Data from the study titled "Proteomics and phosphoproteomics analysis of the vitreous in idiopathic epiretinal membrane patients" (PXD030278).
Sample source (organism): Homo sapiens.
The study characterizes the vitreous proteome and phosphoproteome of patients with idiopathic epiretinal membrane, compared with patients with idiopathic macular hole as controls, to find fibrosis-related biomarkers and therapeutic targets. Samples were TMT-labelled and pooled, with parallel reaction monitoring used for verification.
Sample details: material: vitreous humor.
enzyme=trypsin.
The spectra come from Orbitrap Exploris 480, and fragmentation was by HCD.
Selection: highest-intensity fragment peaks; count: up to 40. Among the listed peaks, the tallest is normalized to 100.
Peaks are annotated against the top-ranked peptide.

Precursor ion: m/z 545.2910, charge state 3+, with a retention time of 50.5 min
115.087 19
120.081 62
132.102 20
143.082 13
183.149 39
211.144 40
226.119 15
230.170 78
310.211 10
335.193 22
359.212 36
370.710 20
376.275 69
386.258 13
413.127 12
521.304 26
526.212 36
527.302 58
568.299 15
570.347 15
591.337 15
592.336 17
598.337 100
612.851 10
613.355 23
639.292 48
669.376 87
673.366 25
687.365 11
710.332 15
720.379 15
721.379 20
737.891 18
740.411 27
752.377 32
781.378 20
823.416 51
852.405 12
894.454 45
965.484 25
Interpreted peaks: 115.087 -> AA-CO internal; 132.102 -> y1; 143.082 -> AA internal; 230.170 -> intact tag; 359.212 -> b1; 526.212 -> y5; 527.302 -> b3; 570.347 -> a4; 598.337 -> b4; 639.292 -> y6; 669.376 -> b5; 740.411 -> b6; 752.377 -> y7; 823.416 -> y8; 894.454 -> y9; 965.484 -> y10
Peptide: (+229.16)-EPAAAAAALLGGEEI and a sodium ion in place of a proton (+21.982 Da), position not fixed by the fragments (good, 90%)
Taxon: Homo sapiens
Precursor neutral mass: 1632.851 Da